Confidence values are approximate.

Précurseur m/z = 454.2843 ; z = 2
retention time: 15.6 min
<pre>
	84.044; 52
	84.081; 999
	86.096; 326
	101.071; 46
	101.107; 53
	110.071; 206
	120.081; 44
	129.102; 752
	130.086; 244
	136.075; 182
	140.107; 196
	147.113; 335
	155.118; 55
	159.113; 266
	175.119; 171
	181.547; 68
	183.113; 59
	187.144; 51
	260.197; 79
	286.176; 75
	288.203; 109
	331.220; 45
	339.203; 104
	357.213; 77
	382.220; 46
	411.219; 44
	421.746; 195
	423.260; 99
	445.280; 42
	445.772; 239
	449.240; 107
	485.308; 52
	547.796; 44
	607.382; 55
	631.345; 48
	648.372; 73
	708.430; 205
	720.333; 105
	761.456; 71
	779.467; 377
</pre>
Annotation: y1 +K = 147.113, y2 +L = 260.197, y3 +Y = 423.260, y4 +K[Propionyl] = 607.382, y5 +T = 708.430, y6 +A = 779.467, b4 = 485.308, b5 +Y = 648.372, b6 +L = 761.456, y1-H2O = 129.102, y1-NH3 = 130.086, b2-NH3 = 183.113, b5-NH3 = 631.345, a1 = 101.107, parent-H2O++ = 445.280, parent-NH3++ = 445.772, int(ATK[Propionyl]-H2O) = 339.203, int(ATK[Propionyl]) = 357.213, int(TK[Propionyl]Y) = 449.240, imm(K-NH3) = 84.081, imm(L/I) = 86.096, imm(Y) = 136.075
Match: KATK[Propionyl]YLK [85%]; alternatively something else [15%]
Chemical formula: C43H74N10O11 | Theoretical neutral mass: 906.5539 Da | Precursor mass error: +0.2 ppm | Explained intensity: 72% | Backbone bonds with an ion: 6 of 6 | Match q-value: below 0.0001 | Taxon: Homo sapiens

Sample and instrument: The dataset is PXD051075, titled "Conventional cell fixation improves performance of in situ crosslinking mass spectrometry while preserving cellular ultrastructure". Species in the dataset: Escherichia coli and Homo sapiens. Experimental condition: strain: A549; material: cells; treatment: no fixation; dose: 1 mM labeling reagent; time: 30 min labeling; medium: Ham's F-12K with 10% FBS. Protease used: trypsin. Instrument and fragmentation method: Orbitrap Eclipse, HCD.